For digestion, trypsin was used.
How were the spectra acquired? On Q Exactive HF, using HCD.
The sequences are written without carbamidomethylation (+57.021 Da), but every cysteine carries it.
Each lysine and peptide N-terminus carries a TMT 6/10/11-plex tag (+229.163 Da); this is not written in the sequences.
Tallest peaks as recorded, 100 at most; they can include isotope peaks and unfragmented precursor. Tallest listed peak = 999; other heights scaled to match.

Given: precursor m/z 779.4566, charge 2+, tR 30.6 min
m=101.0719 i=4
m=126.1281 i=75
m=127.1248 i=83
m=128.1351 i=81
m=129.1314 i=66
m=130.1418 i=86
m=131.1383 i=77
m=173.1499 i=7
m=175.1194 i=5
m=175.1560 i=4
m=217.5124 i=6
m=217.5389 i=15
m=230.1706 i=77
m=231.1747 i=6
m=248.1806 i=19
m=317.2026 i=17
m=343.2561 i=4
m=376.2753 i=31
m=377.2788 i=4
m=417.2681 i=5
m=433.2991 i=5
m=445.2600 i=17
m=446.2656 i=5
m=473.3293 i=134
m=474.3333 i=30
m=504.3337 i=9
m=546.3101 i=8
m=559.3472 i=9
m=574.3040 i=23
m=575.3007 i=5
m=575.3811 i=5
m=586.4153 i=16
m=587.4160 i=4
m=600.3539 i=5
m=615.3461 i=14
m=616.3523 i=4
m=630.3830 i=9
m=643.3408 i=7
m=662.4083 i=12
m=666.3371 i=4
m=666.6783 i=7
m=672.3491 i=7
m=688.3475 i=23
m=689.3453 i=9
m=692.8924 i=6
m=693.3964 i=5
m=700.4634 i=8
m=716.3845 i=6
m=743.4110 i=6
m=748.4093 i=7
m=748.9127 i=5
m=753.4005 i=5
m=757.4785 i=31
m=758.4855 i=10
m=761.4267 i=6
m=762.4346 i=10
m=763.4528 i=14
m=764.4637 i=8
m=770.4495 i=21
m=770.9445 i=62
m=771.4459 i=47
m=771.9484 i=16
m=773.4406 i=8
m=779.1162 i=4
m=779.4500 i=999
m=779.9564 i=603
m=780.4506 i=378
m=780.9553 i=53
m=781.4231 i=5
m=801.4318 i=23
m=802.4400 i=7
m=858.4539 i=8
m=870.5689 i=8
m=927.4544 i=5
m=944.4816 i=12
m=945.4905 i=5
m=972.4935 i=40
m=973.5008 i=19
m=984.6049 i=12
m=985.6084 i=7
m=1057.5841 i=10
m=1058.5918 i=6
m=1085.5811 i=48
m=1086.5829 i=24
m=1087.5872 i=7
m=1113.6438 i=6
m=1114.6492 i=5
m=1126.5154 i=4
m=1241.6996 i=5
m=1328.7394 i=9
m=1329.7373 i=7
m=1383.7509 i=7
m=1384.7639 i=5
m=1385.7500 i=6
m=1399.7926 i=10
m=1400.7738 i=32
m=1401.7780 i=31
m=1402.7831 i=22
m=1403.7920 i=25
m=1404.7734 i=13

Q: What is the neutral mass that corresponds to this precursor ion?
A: 1556.899 Da, which is the difference m/z − 1.00728 multiplied by 2.

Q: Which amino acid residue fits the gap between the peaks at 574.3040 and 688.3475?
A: gap=114.0435; residue=asparagine (N); residue mass=114.0429

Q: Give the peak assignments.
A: 101.07 imm(Q); 126.13 tag reporter; 127.12 tag reporter; 128.14 tag reporter; 129.13 tag reporter; 130.14 tag reporter; 131.14 tag reporter; 230.17 intact tag; 231.17 intact tag iso1; 317.20 b1; 376.28 y1; 377.28 y1 iso1; 417.27 a2; 445.26 b2; 446.27 b2 iso1; 473.33 y2; 474.33 y2 iso1; 546.31 a3; 574.30 b3; 586.42 y3; 587.42 y3 iso1; 688.35 b4; 689.35 b4 iso1; 700.46 y4; 757.48 y5; 758.49 y5 iso1; 770.45 prec-H2O²⁺; 770.94 prec-NH3²⁺; 771.45 prec-NH3²⁺ iso1; 771.95 prec-NH3²⁺ iso2; 773.44 a5; 779.45 prec²⁺; 779.96 prec²⁺ iso1; 801.43 b5; 802.44 b5 iso1; 858.45 b6; 870.57 y6; 972.49 b7; 973.50 b7 iso1; 984.60 y7; 985.61 y7 iso1; 1057.58 a8; 1058.59 a8 iso1; 1085.58 b8; 1086.58 b8 iso1; 1087.59 b8 iso2; 1113.64 y8; 1114.65 y8 iso1; 1241.70 y9

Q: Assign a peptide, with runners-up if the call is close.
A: SQENLGNLPK [99%]

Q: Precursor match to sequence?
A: The theoretical value, m/z 779.4537, yields a relative error of +3.8 ppm.

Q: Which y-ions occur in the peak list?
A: y1, y2, y3, y4, y5, y6, y7, y8 and y9.